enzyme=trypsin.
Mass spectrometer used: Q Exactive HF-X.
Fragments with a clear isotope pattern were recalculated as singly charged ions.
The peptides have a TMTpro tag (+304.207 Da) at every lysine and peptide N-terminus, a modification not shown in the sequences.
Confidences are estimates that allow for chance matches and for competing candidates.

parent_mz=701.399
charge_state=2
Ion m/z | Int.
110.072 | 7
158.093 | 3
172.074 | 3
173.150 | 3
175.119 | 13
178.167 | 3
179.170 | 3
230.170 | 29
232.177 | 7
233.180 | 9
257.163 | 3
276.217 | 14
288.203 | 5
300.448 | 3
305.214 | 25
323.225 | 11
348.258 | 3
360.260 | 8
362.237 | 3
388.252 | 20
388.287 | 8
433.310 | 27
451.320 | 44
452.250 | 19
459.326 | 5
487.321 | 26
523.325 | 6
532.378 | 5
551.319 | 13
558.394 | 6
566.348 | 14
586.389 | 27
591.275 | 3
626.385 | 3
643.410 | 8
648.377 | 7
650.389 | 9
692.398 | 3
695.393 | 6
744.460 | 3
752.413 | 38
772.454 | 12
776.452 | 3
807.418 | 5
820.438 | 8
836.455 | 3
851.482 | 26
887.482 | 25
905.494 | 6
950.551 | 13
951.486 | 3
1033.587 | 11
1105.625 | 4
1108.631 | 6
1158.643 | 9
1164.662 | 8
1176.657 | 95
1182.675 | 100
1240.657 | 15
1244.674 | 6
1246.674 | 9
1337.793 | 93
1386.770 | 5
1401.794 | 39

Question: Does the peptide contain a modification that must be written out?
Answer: Yes, it is modified: oxidation on M1.

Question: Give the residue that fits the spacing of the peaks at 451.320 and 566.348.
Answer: Taking the difference yields 115.028, in agreement with aspartate (D), residue mass 115.027.

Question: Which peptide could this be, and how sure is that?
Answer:
- M[+15.9949]VVGEDK (prob. 0.99)

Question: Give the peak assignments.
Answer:
y1 451.32
y2 566.35
y3 695.39
y4 752.41
y5 851.48
y6 950.55
b1 452.25
b2 551.32
b3 650.39
b5 836.46
b6 951.49
y1-H2O 433.31
b2-CH4SO 487.32
b3-CH4SO 586.39
b4-CH4SO 643.41
b5-CH4SO 772.45
b6-CH4SO 887.48
a2 523.33
parent-H2O^2+ 692.40
parent 1401.79
tag ion 305.21

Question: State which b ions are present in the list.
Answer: b1, b2, b3, b5 and b6.